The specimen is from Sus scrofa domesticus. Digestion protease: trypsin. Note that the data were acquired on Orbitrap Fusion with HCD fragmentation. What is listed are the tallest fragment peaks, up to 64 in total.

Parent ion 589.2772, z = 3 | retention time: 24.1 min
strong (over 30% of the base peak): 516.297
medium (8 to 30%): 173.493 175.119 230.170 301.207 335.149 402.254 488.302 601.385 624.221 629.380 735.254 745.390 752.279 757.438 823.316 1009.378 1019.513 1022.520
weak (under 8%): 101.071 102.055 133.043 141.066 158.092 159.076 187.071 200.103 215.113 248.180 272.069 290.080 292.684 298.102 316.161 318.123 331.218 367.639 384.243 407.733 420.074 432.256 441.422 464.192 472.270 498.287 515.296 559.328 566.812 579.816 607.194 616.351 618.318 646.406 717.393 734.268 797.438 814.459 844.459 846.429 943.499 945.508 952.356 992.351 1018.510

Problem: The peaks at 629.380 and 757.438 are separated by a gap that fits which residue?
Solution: For a gap of 128.058, the match is glutamine (Q), with residue mass 128.059.

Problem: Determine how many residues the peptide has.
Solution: The peptide has 13 residues.

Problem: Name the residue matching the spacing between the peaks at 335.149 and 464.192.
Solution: The residue matching the gap of 129.043 is glutamate (E), residue mass 129.043.

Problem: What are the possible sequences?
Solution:
- [+229.1629]-ATNLQGEAQC[+57.0215]EC[+57.0215]R: 99%

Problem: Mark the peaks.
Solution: [(175.119, "y1"), (335.149, "y2"), (464.192, "y3"), (624.221, "y4"), (752.279, "y5"), (823.316, "y6"), (952.356, "y7"), (1009.378, "y8"), (301.207, "b1"), (402.254, "b2"), (516.297, "b3"), (629.380, "b4"), (757.438, "b5"), (814.459, "b6"), (943.499, "b7"), (158.092, "y1-NH3"), (318.123, "y2-NH3"), (607.194, "y4-NH3"), (734.268, "y5-H2O"), (735.254, "y5-NH3"), (367.639, "y5-H2O++"), (992.351, "y8-NH3"), (384.243, "b2-H2O"), (498.287, "b3-H2O"), (797.438, "b6-NH3"), (488.302, "a3"), (601.385, "a4"), (159.076, "internal-GE-CO"), (187.071, "internal-GE"), (200.103, "internal-AQ"), (272.069, "internal-C[+57.0215]E-H2O"), (290.080, "internal-C[+57.0215]E"), (101.071, "Q immonium"), (102.055, "E immonium"), (133.043, "C(cam) immonium"), (230.170, "whole tag")]
Looks chimeric with: [+229.1629]-TVEGEVTGR, charge 2, m/z 588.82; its peaks: y4 432.256, b3 559.328, b4 616.351, y6 618.318, b5 745.390, b6 844.459, y8 846.429, b7 945.508